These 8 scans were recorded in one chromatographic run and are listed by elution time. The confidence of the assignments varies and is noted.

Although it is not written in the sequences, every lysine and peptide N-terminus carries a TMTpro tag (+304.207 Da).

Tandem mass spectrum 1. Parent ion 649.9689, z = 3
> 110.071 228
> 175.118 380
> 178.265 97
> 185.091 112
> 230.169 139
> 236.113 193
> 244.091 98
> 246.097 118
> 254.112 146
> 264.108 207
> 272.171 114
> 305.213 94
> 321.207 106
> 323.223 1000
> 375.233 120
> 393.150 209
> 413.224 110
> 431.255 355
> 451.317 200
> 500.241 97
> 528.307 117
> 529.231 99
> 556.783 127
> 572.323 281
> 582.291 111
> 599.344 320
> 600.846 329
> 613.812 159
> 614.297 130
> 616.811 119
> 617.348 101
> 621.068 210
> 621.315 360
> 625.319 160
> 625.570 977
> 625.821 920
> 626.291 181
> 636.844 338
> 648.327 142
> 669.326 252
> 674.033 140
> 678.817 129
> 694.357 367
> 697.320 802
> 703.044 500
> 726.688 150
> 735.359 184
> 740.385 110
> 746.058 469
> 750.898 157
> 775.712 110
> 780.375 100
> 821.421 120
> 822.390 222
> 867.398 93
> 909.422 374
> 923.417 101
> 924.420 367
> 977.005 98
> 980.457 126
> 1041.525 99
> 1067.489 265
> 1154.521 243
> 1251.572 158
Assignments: y1 +R at 175.118 | y3 +LS at 375.233 | y6 +ASD at 648.327 | y7 +S at 735.359 | y8 +S at 822.390 | y9 +S at 909.422 | y10 +A at 980.457 | y11 +S at 1067.489 | y12 +S at 1154.521 | y13 +P at 1251.572 | b2 +GS[Phospho] at 529.231 | b4 +PA at 697.320 | b2-H3PO4 at 431.255 | b3-H3PO4 at 528.307 | b4-H3PO4 at 599.344 | a4 at 669.326 | intact tag at 305.213
Best match: GS[Phospho]PAPSSASSSASDLSR, probability 98%
Molecular formula: C69[13C]7H128N21[15N]2O34P

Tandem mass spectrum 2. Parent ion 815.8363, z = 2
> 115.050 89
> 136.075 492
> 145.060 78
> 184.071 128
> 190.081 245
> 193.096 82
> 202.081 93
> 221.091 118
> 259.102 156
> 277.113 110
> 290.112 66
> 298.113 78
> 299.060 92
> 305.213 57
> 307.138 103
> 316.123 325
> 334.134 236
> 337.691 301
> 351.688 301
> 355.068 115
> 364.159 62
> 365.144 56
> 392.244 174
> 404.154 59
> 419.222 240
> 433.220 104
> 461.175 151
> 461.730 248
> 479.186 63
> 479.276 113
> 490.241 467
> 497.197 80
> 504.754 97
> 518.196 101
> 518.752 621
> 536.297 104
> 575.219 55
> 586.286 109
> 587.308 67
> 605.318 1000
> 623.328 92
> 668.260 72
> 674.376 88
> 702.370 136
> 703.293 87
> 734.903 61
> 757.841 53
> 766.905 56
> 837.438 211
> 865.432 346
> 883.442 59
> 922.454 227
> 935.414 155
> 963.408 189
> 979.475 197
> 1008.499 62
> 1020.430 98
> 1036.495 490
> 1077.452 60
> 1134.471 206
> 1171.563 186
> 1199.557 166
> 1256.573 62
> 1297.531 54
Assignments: y3 +GGG at 190.081 | y4 +S at 277.113 | y5 +G at 334.134 | y6 +Y at 497.197 | y9 +GGG at 668.260 | b1 +S at 392.244 | b2 +S at 479.276 | b3 +G at 536.297 | b4 +S[Phospho] at 703.293 | b6 +PY at 963.408 | b7 +G at 1020.430 | b8 +G at 1077.452 | b9 +G at 1134.471 | b10 +Y at 1297.531 | y2-H2O at 115.050 | y4-H2O at 259.102 | y5-H2O at 316.123 | y6-H2O at 479.186 | b4-H3PO4 at 605.318 | b5-H3PO4 at 702.370 | b6-H3PO4 at 865.432 | b7-H3PO4 at 922.454 | b8-H3PO4 at 979.475 | b9-H3PO4 at 1036.495 | b10-H3PO4 at 1199.557 | b11-H3PO4 at 1256.573 | a6 at 935.414 | int. SG at 145.060 | int. GSG-H2O at 184.071 | int. YG-CO at 193.096 | int. GSG at 202.081 | int. YG at 221.091 | int. GYGS at 365.144 | imm Y at 136.075 | intact tag at 305.213
Best match: SSGS[Phospho]PYGGGYGSGGG, probability 99%
Molecular formula: C59[13C]7H97N16[15N]2O28P | Cleavage: one end was not made by the enzyme

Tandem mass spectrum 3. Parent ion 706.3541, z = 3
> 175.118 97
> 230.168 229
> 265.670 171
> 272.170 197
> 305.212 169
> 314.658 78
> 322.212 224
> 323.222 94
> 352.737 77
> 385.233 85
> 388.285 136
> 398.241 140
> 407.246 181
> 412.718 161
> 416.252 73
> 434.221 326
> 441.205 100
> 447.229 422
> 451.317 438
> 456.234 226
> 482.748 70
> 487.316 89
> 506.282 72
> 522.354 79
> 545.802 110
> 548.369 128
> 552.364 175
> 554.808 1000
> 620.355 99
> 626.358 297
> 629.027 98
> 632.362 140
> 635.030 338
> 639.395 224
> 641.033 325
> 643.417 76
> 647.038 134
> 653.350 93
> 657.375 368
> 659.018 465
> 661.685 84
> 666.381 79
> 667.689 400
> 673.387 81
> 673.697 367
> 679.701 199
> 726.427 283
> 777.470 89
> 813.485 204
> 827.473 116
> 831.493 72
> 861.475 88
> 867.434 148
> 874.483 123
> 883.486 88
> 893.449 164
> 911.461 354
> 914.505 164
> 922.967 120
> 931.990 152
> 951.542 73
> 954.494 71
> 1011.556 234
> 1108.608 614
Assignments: y1 +K at 451.317 | y2 +T at 552.364 | y3 +S at 639.395 | y4 +S at 726.427 | y5 +T at 827.473 | y6 +S at 914.505 | y7 +P at 1011.556 | y7++ at 506.282 | y8 +P at 1108.608 | y8++ at 554.808 | b2++ +RS[Phospho] at 314.658 | y8-H2O++ at 545.802 | b2-H3PO4++ at 265.670 | b3-H3PO4 at 643.417 | b3-H3PO4++ at 322.212 | b4-H3PO4++ at 412.718 | b5-H3PO4 at 911.461 | b5-H3PO4++ at 456.234 | parent-H3PO4+++ at 673.697 | intact tag at 305.212
Best match: RS[Phospho]IT[Phospho]SPPSTSSTK, probability 70%; else RS[Phospho]ITS[Phospho]PPSTSSTK, probability 25%

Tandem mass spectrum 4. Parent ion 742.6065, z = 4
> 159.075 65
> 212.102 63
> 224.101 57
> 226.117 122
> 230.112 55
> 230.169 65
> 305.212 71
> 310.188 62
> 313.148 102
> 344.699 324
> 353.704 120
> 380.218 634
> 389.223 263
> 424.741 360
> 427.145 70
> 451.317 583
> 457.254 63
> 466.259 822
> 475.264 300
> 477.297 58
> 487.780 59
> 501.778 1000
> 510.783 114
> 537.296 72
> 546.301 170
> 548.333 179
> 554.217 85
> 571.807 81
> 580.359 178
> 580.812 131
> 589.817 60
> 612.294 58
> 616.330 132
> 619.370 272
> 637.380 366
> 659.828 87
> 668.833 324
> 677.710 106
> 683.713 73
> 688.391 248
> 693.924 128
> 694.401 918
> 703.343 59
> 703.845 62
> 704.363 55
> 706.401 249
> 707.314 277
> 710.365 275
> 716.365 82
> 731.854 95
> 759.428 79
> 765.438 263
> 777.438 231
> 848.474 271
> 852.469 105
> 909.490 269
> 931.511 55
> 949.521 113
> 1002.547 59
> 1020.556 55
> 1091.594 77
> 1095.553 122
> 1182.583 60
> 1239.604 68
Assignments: y1 +K at 451.317 | y2 +E at 580.359 | y3 +G at 637.380 | y4 +G at 694.401 | y5 +A at 765.438 | y6 +S at 852.469 | y7 +G at 909.490 | y9 +GE at 1095.553 | y10 +S at 1182.583 | y11 +G at 1239.604 | y12++ +P at 668.833 | b2 +TA at 477.297 | b3 +A at 548.333 | b4 +A at 619.370 | b5 +S at 706.401 | b6 +A at 777.438 | b7 +A at 848.474 | b8 +T at 949.521 | b9 +A at 1020.556 | b10 +A at 1091.594 | y3-H2O++ at 310.188 | y12-H2O++ at 659.828 | y13-H3PO4++ at 703.343 | y14-H3PO4++ at 731.854 | b5-H2O at 688.391 | b6-H2O at 759.428 | b8-H2O at 931.511 | b9-H2O at 1002.547 | int. AS at 159.075 | int. AAS-H2O at 212.102 | int. AAS at 230.112 | intact tag at 305.212 | y13-H3PO4++ 13C at 703.845
Best match: TAAASAATAASAASGS[Phospho]PGSGEGSAGGEK, probability 85%; else TAAASAATAAS[Phospho]AASGSPGSGEGSAGGEK, probability 10%
Molecular formula: C105[13C]14H198N31[15N]4O50P | Cleavage: one end was not made by the enzyme

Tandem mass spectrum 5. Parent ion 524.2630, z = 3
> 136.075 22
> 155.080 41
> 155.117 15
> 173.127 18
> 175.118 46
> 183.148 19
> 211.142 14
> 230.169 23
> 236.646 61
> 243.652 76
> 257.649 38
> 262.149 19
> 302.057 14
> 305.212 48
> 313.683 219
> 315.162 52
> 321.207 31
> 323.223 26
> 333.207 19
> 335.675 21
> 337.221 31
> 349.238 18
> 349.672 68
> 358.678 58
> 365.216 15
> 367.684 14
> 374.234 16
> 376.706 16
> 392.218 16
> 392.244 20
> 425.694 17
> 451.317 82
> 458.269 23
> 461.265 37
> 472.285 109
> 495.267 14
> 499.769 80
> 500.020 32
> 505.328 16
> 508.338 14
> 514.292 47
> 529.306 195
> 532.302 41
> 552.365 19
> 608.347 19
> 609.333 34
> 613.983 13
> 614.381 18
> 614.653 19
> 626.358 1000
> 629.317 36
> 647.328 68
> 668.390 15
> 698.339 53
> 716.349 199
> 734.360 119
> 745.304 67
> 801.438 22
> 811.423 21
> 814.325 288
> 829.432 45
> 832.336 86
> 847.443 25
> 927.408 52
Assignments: y1 +R at 175.118 | y2 +S at 262.149 | y4 +PI at 472.285 | y4++ at 236.646 | y5 +G at 529.306 | y6 +P at 626.358 | y6++ at 313.683 | b1 +S at 392.244 | b4 +S[Phospho]AD at 745.304 | b5 +S at 832.336 | y6-H2O at 608.347 | y6-NH3 at 609.333 | b2-H3PO4 at 461.265 | b3-H3PO4 at 532.302 | b4-H3PO4 at 647.328 | b5-H3PO4 at 734.360 | b5-H2O at 814.325 | b6-H3PO4 at 847.443 | b6-H2O at 927.408 | int. PG at 155.080 | int. LP-CO at 183.148 | int. LP at 211.142 | int. LPGP at 365.216 | intact tag at 305.212
Best match: SS[Phospho]ADSLPGPISR, probability 90%; else S[Phospho]SADSLPGPISR, probability 5%
Molecular formula: C57[13C]7H109N16[15N]2O25P

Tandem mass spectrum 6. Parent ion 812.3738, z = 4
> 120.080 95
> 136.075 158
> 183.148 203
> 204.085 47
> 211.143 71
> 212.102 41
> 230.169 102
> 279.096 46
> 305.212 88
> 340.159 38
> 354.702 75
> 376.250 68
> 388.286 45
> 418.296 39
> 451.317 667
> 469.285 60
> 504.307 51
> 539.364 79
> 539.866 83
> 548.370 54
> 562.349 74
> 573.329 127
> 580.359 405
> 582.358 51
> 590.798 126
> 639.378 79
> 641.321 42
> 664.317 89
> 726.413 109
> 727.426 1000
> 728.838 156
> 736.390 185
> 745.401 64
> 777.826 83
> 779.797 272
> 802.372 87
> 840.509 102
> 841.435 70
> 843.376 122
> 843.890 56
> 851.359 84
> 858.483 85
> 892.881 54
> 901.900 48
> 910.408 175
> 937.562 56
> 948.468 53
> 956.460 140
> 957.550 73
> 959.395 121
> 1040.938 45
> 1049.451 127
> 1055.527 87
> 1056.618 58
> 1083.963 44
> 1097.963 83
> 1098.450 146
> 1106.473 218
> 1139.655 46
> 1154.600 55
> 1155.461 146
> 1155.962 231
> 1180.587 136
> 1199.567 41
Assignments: y1 +K at 451.317 | y2 +E at 580.359 | y3 +F at 727.426 | y4 +I at 840.509 | y5 +P at 937.562 | y5++ at 469.285 | b1 +A at 376.250 | b2 +Q at 504.307 | b10++ at 777.826 | b11++ +F at 851.359 | b13++ +TD at 959.395 | b15++ +YD at 1098.450 | b16++ +N at 1155.461 | y2-H2O at 562.349 | b3-H3PO4 at 573.329 | b4-H3PO4 at 736.390 | b6-H3PO4 at 948.468 | b8-H3PO4 at 1199.567 | b9-H3PO4++ at 664.317 | b10-H3PO4++ at 728.838 | b11-H3PO4++ at 802.372 | b12-H2O++ at 892.881 | b13-H3PO4++ at 910.408 | b15-H3PO4++ at 1049.451 | b16-H3PO4++ at 1106.473 | int. PI-CO at 183.148 | int. PI at 211.143 | int. NP at 212.102 | int. DY at 279.096 | imm F at 120.080 | imm Y at 136.075 | intact tag at 305.212 | b16++ 13C at 1155.962
Best match: AQS[Phospho]YPDNHQEFTDYDNPIFEK, probability 99%
Molecular formula: C130[13C]14H207N30[15N]4O49P

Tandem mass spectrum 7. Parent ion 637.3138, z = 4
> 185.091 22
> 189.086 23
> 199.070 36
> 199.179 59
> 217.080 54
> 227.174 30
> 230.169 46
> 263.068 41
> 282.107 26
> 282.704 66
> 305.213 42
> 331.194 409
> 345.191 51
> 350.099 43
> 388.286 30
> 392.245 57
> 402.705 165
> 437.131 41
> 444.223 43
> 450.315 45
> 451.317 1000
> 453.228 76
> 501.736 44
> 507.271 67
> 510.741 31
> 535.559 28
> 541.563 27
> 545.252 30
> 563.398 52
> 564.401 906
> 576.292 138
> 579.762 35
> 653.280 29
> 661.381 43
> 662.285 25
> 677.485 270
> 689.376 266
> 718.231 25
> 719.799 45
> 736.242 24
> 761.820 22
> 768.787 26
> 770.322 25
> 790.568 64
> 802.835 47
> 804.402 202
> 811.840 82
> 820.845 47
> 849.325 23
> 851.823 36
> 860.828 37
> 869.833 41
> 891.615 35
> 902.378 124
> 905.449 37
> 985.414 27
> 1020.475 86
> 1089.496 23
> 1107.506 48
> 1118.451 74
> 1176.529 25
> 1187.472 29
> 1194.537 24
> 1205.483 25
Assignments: y1 +K at 451.317 | y2 +L at 564.401 | y2++ at 282.704 | y3 +I at 677.485 | y4 +L at 790.568 | y5 +T at 891.615 | b1 +S at 392.245 | b2 +D at 507.271 | b5 +S[Phospho]LD at 902.378 | b7 +TD at 1118.451 | b8 +S at 1205.483 | b3-H3PO4 at 576.292 | b4-H3PO4 at 689.376 | b5-H3PO4 at 804.402 | b6-H3PO4 at 905.449 | b6-H2O at 985.414 | b8-H3PO4 at 1107.506 | b8-H2O at 1187.472 | b9-H3PO4 at 1194.537 | int. DT-CO at 189.086 | int. DT-H2O at 199.070 | int. LI-CO at 199.179 | int. DT at 217.080 | int. LI at 227.174 | int. M[Oxidation]D at 263.068 | int. SM[Oxidation]D at 350.099 | int. DSSM[Oxidation] at 437.131 | intact tag at 305.213
Best match: SDS[Phospho]LDTDSSM[Oxidation]DTTLILK, probability 95%
Molecular formula: C91[13C]14H179N20[15N]4O43PS

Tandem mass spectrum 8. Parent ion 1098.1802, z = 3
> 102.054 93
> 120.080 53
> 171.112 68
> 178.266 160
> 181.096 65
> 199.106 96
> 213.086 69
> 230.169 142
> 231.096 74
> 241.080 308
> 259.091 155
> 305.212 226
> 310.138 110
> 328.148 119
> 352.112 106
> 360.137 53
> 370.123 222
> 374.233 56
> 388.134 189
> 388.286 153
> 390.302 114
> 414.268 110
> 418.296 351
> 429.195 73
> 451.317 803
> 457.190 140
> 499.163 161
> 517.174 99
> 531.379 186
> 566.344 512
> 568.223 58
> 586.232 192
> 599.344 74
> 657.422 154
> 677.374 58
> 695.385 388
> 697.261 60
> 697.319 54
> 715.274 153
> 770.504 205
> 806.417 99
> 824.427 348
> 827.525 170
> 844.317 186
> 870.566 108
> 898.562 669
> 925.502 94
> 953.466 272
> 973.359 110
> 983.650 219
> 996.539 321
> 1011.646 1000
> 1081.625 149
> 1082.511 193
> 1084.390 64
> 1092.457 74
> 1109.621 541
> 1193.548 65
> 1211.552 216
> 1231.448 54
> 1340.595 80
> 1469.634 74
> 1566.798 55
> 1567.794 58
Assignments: y1 +K at 451.317 | y2 +D at 566.344 | y3 +E at 695.385 | y4 +E at 824.427 | y5 +E at 953.466 | y6 +E at 1082.511 | y7 +E at 1211.552 | y8 +E at 1340.595 | y9 +E at 1469.634 | y15++ at 1092.457 | b1 +I at 418.296 | b2 +L at 531.379 | b6 at 925.502 | b7 +A at 996.539 | b8 +L at 1109.621 | y3-H2O at 677.374 | y4-H2O at 806.417 | y7-H2O at 1193.548 | b4-H3PO4 at 657.422 | b5-H3PO4 at 770.504 | b6-H3PO4 at 827.525 | b7-H3PO4 at 898.562 | b8-H3PO4 at 1011.646 | a1 at 390.302 | a8 at 1081.625 | int. LG at 171.112 | int. PT-H2O at 181.096 | int. PT at 199.106 | int. TE-H2O at 213.086 | int. TE at 231.096 | int. EE-H2O at 241.080 | int. EE at 259.091 | int. PTE-H2O at 310.138 | int. PTE at 328.148 | int. TEE at 360.137 | int. EEE-H2O at 370.123 | int. EEE at 388.134 | int. PTEE at 457.190 | int. EEEE at 517.174 | int. PTEEE at 586.232 | int. PTEEEE at 715.274 | imm E at 102.054 | intact tag at 305.212
Best match: ILGS[Phospho]LGALPTEEEEEEEEEEEDK, probability 98%
Molecular formula: C124[13C]14H221N26[15N]4O59P

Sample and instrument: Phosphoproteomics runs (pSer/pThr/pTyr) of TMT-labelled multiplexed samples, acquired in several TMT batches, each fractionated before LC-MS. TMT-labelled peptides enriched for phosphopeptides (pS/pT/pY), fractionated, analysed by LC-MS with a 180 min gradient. Conditions of this sample: fraction: 5. The proteins had been digested by trypsin. Fragmentation was carried out by HCD.